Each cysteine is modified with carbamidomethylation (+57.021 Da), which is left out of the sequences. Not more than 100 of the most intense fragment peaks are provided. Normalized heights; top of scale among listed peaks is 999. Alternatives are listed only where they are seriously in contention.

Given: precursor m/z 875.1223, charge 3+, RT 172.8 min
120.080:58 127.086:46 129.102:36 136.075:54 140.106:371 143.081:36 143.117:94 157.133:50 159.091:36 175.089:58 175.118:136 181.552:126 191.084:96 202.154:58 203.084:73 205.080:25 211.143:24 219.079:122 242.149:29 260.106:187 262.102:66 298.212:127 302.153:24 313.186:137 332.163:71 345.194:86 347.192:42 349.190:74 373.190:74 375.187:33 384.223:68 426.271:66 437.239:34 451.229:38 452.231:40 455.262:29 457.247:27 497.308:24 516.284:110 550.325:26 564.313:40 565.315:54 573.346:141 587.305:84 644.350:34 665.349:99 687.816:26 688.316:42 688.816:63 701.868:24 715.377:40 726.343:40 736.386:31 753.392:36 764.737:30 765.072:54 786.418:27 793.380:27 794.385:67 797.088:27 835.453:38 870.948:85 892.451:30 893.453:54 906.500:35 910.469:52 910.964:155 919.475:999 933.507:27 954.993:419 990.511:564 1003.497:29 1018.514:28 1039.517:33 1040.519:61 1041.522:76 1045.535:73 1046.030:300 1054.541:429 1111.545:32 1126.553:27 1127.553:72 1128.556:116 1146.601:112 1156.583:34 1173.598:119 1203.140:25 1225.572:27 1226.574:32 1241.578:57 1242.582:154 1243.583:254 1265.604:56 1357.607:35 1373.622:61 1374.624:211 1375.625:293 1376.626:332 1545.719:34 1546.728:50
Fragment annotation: 175.118 = y1 +R; 573.346 = y4 +IRE; 1003.497 = y7 +WED; 1173.598 = y9 +AV; 587.305 = y9++; 870.948 = y14++; 919.475 = y15++ +P; 954.993 = y16++ +A; 990.511 = y17++ +A; 1054.541 = y18++ +Q; 1146.601 = y19++ +K(+56.03); 764.737 = y19+++; 1203.140 = y20++ +L; 219.079 = b2 +SM; 332.163 = b3 +L; 516.284 = b4 +K(+56.03); 715.377 = b6 +QA; 786.418 = b7 +A; 1156.583 = y9-NH3; 910.469 = y15-H2O++; 910.964 = y15-NH3++; 1045.535 = y18-H2O++; 1046.030 = y18-NH3++; 349.190 = b6-H2O++; 191.084 = a2; 143.081 = internal AA; 211.143 = internal PI; 298.212 = internal LK(+56.03); 313.186 = internal K(+56.03)Q; 384.223 = internal K(+56.03)QA; 426.271 = internal LK(+56.03)Q; 437.239 = internal PPIE; 455.262 = internal K(+56.03)QAA; 497.308 = internal LK(+56.03)QA; 550.325 = internal PPIEL; 665.349 = internal PPIELD; 159.091 = W immonium; 765.072 = y19+++ M+1
Top candidate: SMLK(+56.03)QAAPPIELDAVWEDIRER (confidence 0.90)
Modified residues: propionylation on K4
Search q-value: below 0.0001
Source protein: Pre-mRNA-processing factor 40 homolog A (PRPF40A, O75400)
Protein's organism: Homo sapiens

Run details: The study covers Escherichia coli and Homo sapiens. Conditions of this sample: strain: A549; material: cells; treatment: 4% formaldehyde fixation; dose: 1 mM labeling reagent; time: 30 min labeling; medium: Ham's F-12K with 10% FBS. Proteins were digested with trypsin. Instrument = Orbitrap Eclipse; fragmentation = HCD.